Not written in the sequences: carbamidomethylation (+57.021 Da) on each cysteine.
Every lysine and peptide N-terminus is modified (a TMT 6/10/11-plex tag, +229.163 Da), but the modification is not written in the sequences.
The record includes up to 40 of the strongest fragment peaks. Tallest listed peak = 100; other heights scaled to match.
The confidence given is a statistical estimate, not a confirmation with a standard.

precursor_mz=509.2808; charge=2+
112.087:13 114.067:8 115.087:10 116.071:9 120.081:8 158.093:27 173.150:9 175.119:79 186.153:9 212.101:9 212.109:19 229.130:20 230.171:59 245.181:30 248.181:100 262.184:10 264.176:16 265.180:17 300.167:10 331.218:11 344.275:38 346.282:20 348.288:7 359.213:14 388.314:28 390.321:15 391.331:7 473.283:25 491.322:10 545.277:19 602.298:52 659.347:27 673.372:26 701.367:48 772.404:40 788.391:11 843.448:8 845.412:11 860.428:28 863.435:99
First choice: EGEGVAAR - 0.99
Error: +1.7 ppm | Matched intensity: 48% | Bonds covered: 6 of 7
What each peak is:
175.12,y1+
230.17,cleaved tag
602.30,b4+
701.37,b5+
772.40,b6+
158.09,y1-NH3+
659.35,y7+
673.37,a5+
473.28,y5+
229.13,y2-NH3+
545.28,b3+
359.21,b1+
112.09,immonium R-NH3
331.22,a1+
300.17,y3-NH3+
843.45,b7+

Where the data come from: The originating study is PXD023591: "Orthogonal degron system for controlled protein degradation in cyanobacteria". Derived from Synechococcus elongatus PCC 7942 = FACHB-805. The study installs and optimizes an orthogonal degron system for inducible, controlled protein degradation in the cyanobacterium Synechococcus elongatus PCC 7942. Proteome-wide effects were assessed by TMT-labelled quantitative proteomics comparing uninduced cultures with cultures induced for 2 h and 4 h, three replicates each, all multiplexed in one run. Cleaved with trypsin.